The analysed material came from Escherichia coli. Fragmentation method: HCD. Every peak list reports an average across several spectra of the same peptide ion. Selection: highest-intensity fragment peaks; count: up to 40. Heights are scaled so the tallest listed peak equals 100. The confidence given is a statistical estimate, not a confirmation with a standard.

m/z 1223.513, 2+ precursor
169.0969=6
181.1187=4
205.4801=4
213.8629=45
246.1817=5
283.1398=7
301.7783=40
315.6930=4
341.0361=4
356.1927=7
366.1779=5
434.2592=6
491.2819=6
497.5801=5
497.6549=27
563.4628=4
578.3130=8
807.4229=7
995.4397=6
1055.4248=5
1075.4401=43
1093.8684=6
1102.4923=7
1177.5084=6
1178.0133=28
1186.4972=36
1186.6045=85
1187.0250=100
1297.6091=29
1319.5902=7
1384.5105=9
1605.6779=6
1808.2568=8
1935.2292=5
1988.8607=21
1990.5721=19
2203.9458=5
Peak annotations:
b2 169.0969
y2 246.1817
b3 283.1398
b4-H3PO4 366.1779
y4 434.2592
y5 491.2819
y6 578.3130
y8 807.4229
Suggested sequence: APNT(ph)PASGANGDGSM(ox)SQTQSGSTVK [weak]; alternatively APNTPASGANGDGSM(ox)S(ph)QTQSGSTVK [very weak]; alternatively APNTPASGANGDGS(ph)M(ox)SQTQSGSTVK [very weak]; alternatively APNTPASGANGDGSM(ox)SQT(ph)QSGSTVK [very weak]
These differ only in where the modification sits.